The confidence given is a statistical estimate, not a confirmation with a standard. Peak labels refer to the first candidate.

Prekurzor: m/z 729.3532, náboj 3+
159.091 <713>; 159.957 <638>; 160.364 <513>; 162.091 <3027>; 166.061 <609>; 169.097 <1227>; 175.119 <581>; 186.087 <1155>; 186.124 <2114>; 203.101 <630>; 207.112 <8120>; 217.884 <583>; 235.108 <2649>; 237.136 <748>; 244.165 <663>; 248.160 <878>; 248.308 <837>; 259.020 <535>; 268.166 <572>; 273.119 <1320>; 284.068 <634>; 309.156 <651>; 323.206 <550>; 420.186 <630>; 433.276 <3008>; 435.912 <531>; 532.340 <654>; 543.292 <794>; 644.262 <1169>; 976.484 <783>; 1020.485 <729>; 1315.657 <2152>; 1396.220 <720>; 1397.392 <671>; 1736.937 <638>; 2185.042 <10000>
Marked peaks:
| m/z | ion |
|---|---|
| 248.160 | y2+ +TK |
| 433.276 | y3+ +K[+57.0215] |
| 532.340 | y4+ +V |
| 1315.657 | y10+ |
| 976.484 | y16++ |
| 235.108 | b2+ +FS |
| 420.186 | b4+ +GQ |
| 1020.485 | b17++ |
| 207.112 | a2+ |
| 273.119 | int(SGQ) |
Candidates, best first:
1) FSGQLNSHGC[+57.0215]FYQQVK[+57.0215]TK: 40%
Precursor neutral mass: 2185.038 Da

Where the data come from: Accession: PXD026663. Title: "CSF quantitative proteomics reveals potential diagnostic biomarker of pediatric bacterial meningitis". The sample originates from Homo sapiens. Experimental condition: material: cerebrospinal fluid. Enzymatic digestion was performed using trypsin. Analysis was carried out on Q Exactive. Where isotope peaks gave a fragment's charge, it was converted to its singly charged m/z.